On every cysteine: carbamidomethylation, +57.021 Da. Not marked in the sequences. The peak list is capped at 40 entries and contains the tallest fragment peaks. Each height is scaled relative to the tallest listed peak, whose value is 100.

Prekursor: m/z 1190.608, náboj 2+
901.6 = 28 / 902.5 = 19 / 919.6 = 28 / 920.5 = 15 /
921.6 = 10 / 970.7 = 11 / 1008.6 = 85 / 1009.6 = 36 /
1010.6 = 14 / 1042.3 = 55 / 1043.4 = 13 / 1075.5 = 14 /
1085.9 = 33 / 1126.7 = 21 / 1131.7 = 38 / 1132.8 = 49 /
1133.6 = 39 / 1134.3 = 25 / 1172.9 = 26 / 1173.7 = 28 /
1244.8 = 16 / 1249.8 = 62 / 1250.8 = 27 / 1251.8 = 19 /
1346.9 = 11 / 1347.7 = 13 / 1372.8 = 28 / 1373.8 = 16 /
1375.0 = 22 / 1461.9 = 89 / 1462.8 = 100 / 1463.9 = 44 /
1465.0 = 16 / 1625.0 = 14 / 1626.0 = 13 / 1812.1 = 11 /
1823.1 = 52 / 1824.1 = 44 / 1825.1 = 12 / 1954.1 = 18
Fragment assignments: 901.6 [b8-H2O]; 902.5 [b8-H2O M+1]; 919.6 [b8]; 920.5 [b8 M+1]; 1008.6 [y10]; 1009.6 [y10 M+1]; 1042.3 [y19++]; 1085.9 [y20++]; 1131.7 [b10]; 1244.8 [b11]; 1249.8 [y12]; 1250.8 [y12 M+1]; 1346.9 [y13-H2O]; 1347.7 [y13-NH3]; 1372.8 [b12]; 1373.8 [b12 M+1]; 1461.9 [y14]; 1462.8 [y14 M+1]; 1625.0 [y15]; 1626.0 [y15 M+1]; 1823.1 [y17]; 1824.1 [y17 M+1]
Best match: PLSPYPTYPDLKPPTSPTPSQP - highly likely
Modified residues: none
Chemical formula: C111H166N24O34
Cleavages seen: 8 of 21
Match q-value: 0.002

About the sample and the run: The specimen is from Populus tremula x Populus alba. The study asks whether poplar LYM2 paralogs and PcLYM2-2 splice variants are made as proteins and bind chitin. Leaf protein extracts of soil-grown grey poplar were enriched on chitin magnetic beads, and the pull-downs were separated by SDS-PAGE, digested in-gel and analysed by LC-MS/MS; there is no control group. Conditions of this sample: strain: INRA 717-1B4; material: leaf; extract: chitin bead affinity pull-down, SDS-PAGE gel slice in-gel tryptic digest. The proteins were cleaved with trypsin. What were the spectra measured on? LTQ Orbitrap Velos. MS2 resolution: low (0.5 m/z tolerance).